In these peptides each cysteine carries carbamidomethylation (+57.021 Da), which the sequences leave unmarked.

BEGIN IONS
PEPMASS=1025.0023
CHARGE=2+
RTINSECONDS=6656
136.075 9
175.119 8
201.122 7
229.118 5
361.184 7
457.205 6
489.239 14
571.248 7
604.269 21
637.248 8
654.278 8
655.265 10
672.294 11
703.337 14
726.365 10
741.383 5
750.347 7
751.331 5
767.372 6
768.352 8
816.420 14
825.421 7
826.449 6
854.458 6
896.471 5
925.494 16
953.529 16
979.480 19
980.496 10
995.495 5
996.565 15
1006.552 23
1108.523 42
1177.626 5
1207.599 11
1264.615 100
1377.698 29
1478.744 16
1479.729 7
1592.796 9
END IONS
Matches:
1. DLNNNTIGVEYLVDQGER - 99%
Modified residues: none
Theoretical neutral mass: 2047.9811 Da
Mass error: +4.4 ppm
Cleavages seen: 14 of 17
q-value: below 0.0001
Fragment matches: 175.119 [y1], 361.184 [y3], 489.239 [y4], 604.269 [y5], 703.337 [y6], 816.420 [y7], 979.480 [y8], 1108.523 [y9], 1207.599 [y10], 1264.615 [y11], 1377.698 [y12], 1478.744 [y13], 1592.796 [y14], 229.118 [b2], 457.205 [b4], 571.248 [b5], 672.294 [b6], 654.278 [b6-H2O], 655.265 [b6-NH3], 767.372 [b7-H2O], 768.352 [b7-NH3], 201.122 [a2], 136.075 [Imm-Y]

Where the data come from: The proteins underwent trypsin digestion. Spectra from Orbitrap Exploris 480, fragmentation method HCD.